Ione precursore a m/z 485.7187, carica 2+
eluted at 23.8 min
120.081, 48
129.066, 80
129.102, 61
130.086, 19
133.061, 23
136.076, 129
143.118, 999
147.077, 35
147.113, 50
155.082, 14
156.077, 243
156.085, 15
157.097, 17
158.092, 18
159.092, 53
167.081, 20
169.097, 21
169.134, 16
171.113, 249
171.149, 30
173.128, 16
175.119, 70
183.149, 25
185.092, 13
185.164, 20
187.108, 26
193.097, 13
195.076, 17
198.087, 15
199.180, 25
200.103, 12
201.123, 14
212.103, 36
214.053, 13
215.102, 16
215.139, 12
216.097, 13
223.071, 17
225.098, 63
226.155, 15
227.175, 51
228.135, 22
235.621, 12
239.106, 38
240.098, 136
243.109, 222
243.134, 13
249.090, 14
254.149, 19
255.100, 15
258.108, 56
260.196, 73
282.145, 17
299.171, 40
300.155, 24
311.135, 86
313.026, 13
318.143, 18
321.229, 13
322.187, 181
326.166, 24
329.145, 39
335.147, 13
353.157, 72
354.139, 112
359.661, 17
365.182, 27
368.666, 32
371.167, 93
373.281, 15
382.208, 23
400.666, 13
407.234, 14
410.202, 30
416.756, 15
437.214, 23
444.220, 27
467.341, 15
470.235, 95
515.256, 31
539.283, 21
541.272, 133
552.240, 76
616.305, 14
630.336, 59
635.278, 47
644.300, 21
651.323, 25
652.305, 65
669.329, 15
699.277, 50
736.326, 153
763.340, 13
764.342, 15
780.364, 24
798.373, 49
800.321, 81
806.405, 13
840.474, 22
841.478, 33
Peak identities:
175.119: y1 +R
322.187: y2 +F
437.214: y3 +D
552.240: y4 +D
699.277: y5 +M[Oxidation]
800.321: y6 +T
400.666: y6²⁺
171.113: b2 +AV
158.092: y1-NH3
635.278: y5-CH4SO
736.326: y6-CH4SO
368.666: y6-CH4SO²⁺
254.149: b3-H2O
143.118: a2
120.081: imm F
Proposed sequence: AVTM[Oxidation]DDFR
ID confidence: confident
Mods: oxidation on M4
Calculated monoisotopic mass: 969.4226 Da
Intensity explained: 39%
Backbone bonds with an ion: 6 of 7
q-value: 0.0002
Protein's organism: Homo sapiens
Measured neutral mass: 969.423 Da

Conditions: The sample under study is from Homo sapiens. Recorded for this sample: strain: SMS-CTR; material: rhabdomyosarcoma cell line; genotype: HRAS Q61K mutant; extract: multiplexed kinase inhibitor bead enrichment. Digestion was done with trypsin. Fragmentation by HCD; spectra measured on Q Exactive HF.